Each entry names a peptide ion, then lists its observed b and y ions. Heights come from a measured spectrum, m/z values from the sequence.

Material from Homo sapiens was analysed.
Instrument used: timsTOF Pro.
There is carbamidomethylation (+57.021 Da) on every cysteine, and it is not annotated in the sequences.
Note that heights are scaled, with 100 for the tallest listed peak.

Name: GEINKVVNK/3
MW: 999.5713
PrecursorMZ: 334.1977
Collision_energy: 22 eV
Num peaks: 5
294.197 100 y5^2
351.219 57 y6^2
360.224 78 y3
459.293 63 y4
587.388 89 y5

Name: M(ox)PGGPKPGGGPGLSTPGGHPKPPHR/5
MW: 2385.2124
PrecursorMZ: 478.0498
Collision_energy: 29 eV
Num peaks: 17
245.095 36 b2
359.138 16 b4
409.231 29 y3
426.705 100 b10^2
434.749 44 y7^2
463.259 57 y8^2
475.232 45 b11^2
491.770 42 y9^2
503.742 42 b12^2
506.283 40 y4
540.297 61 y10^2
634.378 26 y5
731.431 49 y6
795.382 21 b9
852.403 24 b10
982.533 31 y9
1006.477 20 b12

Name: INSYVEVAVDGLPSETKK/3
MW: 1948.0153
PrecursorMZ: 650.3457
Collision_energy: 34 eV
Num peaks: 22
345.195 65 y6^2
376.255 71 y3
430.248 20 y8^2
478.230 17 b4
505.298 29 y4
537.295 56 y10^2
572.814 70 y11^2
577.298 32 b5
592.330 42 y5
689.383 100 y6
706.341 31 b6
736.404 69 y14^2
802.467 43 y7
817.935 48 y15^2
859.488 47 y8
861.451 60 y16^2
876.446 37 b8
974.515 50 y9
975.515 18 b9
1073.584 32 y10
1144.621 38 y11
1243.689 20 y12

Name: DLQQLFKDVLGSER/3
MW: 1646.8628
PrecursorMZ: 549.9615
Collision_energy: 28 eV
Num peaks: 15
304.162 84 y2
357.177 74 b3
448.215 100 y4
485.235 31 b4
494.759 70 b8^2
525.783 52 y9^2
561.299 87 y5
660.367 62 y6
710.383 50 y12^2
745.388 25 b6
775.394 35 y7
903.489 25 y8
988.510 38 b8
1050.558 35 y9
1087.578 13 b9

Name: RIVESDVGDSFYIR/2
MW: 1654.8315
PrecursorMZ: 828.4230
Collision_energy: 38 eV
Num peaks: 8
369.261 6 b3
498.303 48 b4
685.367 100 y5
700.362 44 b6
799.431 50 b7
857.415 60 y7
956.484 34 y8
1287.585 20 y11

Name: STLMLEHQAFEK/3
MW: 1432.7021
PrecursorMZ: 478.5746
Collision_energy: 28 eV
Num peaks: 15
276.155 54 y2
380.193 62 y6^2
423.224 27 y3
444.714 51 y7^2
494.261 100 y4
501.256 49 y8^2
506.250 26 b9^2
566.776 62 y9^2
622.320 23 y5
623.318 63 y10^2
673.842 39 y11^2
675.338 27 b6
759.378 42 y6
888.421 38 y7
1001.505 26 y8

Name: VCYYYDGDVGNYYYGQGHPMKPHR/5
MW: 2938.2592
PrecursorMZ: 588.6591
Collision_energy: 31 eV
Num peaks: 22
260.106 25 b2
312.178 27 y2
383.213 28 y6^2
409.231 39 y3
423.170 84 b3
537.326 21 y4
572.793 30 y10^2
586.233 66 b4
654.325 3 y11^2
668.366 30 y5
735.857 47 y12^2
749.296 24 b5
765.419 100 y6
817.388 23 y13^2
864.323 19 b6
902.478 28 y7
921.345 3 b7
959.499 17 y8
1009.968 36 y17^2
1036.372 34 b8
1144.579 13 y10
1307.643 10 y11

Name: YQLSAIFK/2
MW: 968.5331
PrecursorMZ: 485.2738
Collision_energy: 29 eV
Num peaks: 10
292.129 20 b2
294.181 49 y2
405.213 66 b3
407.265 40 y3
478.302 39 y4
565.334 58 y5
676.366 28 b6
678.419 100 y6
806.477 55 y7
823.435 37 b7

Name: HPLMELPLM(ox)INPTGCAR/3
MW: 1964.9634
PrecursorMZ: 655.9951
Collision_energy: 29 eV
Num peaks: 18
388.179 38 y7^2
409.715 56 b7^2
463.208 20 y4
466.257 73 b8^2
518.239 89 y9^2
539.775 50 b9^2
564.256 35 y5
608.286 16 b5
653.338 100 b11^2
661.309 41 y6
721.370 45 b6
775.352 33 y7
818.423 45 b7
888.436 30 y8
914.960 23 y16^2
931.507 32 b8
1078.542 15 b9
1191.626 14 b10

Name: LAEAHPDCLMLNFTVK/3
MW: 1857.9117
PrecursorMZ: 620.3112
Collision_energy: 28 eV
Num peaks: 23
347.229 76 y3
367.677 6 b7^2
426.736 22 y7^2
447.692 55 b8^2
494.297 51 y4
504.234 14 b9^2
522.267 44 b5
569.755 47 b10^2
608.340 6 y5
619.320 30 b6
669.333 57 y11^2
721.424 55 y6
734.347 40 b7
737.863 68 y12^2
773.381 32 y13^2
837.903 100 y14^2
852.465 69 y7
873.421 62 y15^2
894.377 47 b8
1007.461 32 b9
1125.579 12 y9
1138.502 39 b10
1337.659 55 y11

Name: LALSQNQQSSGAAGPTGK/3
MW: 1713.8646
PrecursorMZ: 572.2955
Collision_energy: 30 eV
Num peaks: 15
305.182 75 y3
385.245 41 b4
402.235 49 y4
459.256 54 y5
513.303 66 b5
530.293 42 y6
601.330 100 y7
658.352 88 y8
745.384 29 y9
755.405 16 b7
832.416 26 y10
883.463 38 b8
960.474 25 y11
1088.533 45 y12
1202.576 43 y13

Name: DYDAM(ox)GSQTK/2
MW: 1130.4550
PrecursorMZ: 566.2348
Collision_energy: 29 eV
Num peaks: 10
279.098 64 b2
376.219 24 y3
394.124 23 b3
463.251 55 y4
465.162 39 b4
520.273 100 y5
667.308 77 y6
738.345 61 y7
853.372 64 y8
985.357 45 b9